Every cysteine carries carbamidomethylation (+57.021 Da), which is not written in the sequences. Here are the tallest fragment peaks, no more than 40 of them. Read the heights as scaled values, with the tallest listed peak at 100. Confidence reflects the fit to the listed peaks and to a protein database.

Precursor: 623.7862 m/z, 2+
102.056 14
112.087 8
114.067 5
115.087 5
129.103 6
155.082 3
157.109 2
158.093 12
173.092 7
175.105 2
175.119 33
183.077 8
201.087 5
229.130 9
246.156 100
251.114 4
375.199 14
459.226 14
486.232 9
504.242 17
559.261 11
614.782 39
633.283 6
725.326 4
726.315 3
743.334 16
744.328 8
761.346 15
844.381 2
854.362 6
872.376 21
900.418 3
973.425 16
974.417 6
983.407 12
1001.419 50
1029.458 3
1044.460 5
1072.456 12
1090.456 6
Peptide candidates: {"EAERQEEEAR": 0.99}
Error: -0.6 ppm; Share of listed intensity explained: 91%; Backbone bonds with an ion: 9 of 9; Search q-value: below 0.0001; Measured neutral mass: 1245.558 Da
Ion assignments: y1 (175.119), y2 (246.156), y3 (375.199), y4 (504.242), y5 (633.283), y6 (761.346), y7++ (459.226), y9++ (559.261), b2 (201.087), b4 (486.232), b6 (743.334), b7 (872.376), b8 (1001.419), b9 (1072.456), y1-H2O (157.109), y1-NH3 (158.093), y2-NH3 (229.130), y7-NH3 (900.418), y8-NH3 (1029.458), b2-H2O (183.077), b6-H2O (725.326), b7-H2O (854.362), b8-H2O (983.407), a1 (102.056), a2 (173.092), a7 (844.381), a8 (973.425), a9 (1044.460), precursor-H2O++ (614.782), imm R-NH3 (112.087)

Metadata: organism=Mus musculus. Experimental condition: material: whole brain lysate immunoprecipitate; treatment: anti-Gαo IP, GDP; dose: 100 µM nucleotide; extract: gel plug in-gel tryptic digest. Enzymatic digestion was performed using trypsin. Instrument of acquisition: Q Exactive Plus.